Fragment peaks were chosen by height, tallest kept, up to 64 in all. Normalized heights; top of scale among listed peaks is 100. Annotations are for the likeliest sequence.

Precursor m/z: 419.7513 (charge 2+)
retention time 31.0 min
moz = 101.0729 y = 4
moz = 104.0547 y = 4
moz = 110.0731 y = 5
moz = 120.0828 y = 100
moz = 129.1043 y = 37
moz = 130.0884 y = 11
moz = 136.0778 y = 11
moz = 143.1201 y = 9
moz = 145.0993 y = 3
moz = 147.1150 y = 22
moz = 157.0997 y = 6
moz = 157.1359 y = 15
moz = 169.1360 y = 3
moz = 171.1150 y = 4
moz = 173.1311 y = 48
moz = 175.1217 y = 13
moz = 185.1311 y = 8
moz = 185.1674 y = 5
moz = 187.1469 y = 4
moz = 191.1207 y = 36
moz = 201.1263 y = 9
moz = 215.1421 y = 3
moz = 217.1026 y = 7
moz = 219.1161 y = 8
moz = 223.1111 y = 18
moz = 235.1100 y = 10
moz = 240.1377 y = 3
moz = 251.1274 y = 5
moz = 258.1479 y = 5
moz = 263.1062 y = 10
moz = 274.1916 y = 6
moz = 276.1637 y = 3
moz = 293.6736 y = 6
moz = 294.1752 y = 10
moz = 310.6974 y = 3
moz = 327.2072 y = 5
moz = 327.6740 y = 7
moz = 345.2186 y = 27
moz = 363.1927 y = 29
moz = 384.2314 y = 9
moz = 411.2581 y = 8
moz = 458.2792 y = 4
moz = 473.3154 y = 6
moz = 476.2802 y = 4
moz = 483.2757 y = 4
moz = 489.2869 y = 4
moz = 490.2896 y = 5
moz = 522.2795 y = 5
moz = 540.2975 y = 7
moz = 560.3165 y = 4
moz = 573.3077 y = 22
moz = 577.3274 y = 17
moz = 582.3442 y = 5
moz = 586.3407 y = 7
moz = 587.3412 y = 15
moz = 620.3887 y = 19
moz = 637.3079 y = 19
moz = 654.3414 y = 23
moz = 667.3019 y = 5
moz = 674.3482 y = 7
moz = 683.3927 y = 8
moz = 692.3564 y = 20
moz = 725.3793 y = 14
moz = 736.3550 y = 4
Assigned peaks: 147.1150 (y1) | 345.2186 (y3) | 473.3154 (y4) | 620.3887 (y5) | 310.6974 (y5^2) | 384.2314 (y6^2) | 219.1161 (b2) | 129.1043 (y1-18) | 130.0884 (y1-17) | 327.2072 (y3-18) | 191.1207 (a2) | 120.0828 (immonium F)
Peptide candidates:
  AFFKPTK - confident
Modifications: none; Calculated mass: 837.4749 Da; Error: +15.7 ppm; Species: Brochothrix thermosphacta; Measured neutral mass: 837.488 Da

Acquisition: Recorded for this sample: material: bacterial cells; medium: meat simulation medium; time: exponential growth phase. The sample was digested using trypsin. The fragmentation method was HCD, and the measurements were made on Q Exactive HF-X.